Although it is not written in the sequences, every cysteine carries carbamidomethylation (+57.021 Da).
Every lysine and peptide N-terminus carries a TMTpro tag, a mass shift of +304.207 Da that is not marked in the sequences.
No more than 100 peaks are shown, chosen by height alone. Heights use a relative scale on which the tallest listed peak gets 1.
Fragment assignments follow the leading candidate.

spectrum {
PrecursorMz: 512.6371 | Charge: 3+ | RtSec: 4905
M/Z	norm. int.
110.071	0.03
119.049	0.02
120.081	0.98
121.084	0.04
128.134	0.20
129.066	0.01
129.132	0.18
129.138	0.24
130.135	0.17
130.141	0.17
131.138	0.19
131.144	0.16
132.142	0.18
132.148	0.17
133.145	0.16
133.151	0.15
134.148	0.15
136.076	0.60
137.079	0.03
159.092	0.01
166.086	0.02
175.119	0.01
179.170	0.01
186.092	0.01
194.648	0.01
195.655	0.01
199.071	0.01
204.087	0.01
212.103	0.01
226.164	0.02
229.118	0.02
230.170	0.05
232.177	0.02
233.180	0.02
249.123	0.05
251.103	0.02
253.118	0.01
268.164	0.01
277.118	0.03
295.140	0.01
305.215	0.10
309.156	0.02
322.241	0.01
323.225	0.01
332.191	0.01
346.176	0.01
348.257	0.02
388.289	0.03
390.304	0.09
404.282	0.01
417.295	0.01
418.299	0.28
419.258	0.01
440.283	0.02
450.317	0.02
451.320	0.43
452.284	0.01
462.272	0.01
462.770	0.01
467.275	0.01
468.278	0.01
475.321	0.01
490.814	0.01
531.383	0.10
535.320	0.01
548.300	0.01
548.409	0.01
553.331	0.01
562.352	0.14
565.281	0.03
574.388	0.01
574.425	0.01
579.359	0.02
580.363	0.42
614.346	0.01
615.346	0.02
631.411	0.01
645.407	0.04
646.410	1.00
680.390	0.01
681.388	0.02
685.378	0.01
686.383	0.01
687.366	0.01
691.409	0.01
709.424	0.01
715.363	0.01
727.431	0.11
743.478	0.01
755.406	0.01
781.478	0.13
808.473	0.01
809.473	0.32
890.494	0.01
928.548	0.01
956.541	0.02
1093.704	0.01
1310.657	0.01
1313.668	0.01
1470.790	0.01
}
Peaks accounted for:
| m/z | ion |
|---|---|
| 646.41 | b3+ |
| 120.08 | Imm-F |
| 136.08 | Imm-Y |
| 451.32 | y1+ |
| 580.36 | y2+ |
| 809.47 | b4+ |
| 418.30 | b1+ |
| 129.14 | reporter |
| 128.13 | reporter |
| 131.14 | reporter |
| 132.14 | reporter |
| 129.13 | reporter |
| 132.15 | reporter |
| 130.14 | reporter |
| 130.14 | reporter |
| 131.14 | reporter |
| 133.15 | reporter |
| 134.15 | reporter |
| 133.15 | reporter |
| 562.35 | y2-H2O+ |
| 781.48 | a4+ |
| 727.43 | y3+ |
| 531.38 | b2+ |
| 305.22 | intact tag |
| 390.30 | a1+ |
| 249.12 | FE-CO internal |
| 121.08 | Imm-F 13C |
| 137.08 | Imm-Y 13C |
| 277.12 | FE internal |
| 226.16 | y1++ |
| 956.54 | b5+ |
| 229.12 | ID internal |
| 928.55 | a5+ |
| 709.42 | y3-H2O+ |
| 890.49 | y4+ |
Assignment: IIDYFEK [50%]; alternatively LIDYFEK [50%]
These differ only by I and L, which have the same mass.

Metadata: Source species: Rattus norvegicus. The sample: material: hippocampus; time: aged (70 weeks old at start); tmt mix: ethanol gavage and water gavage rats; fraction: 9. Proteins were digested with trypsin. The peptides were measured on Q Exactive HF.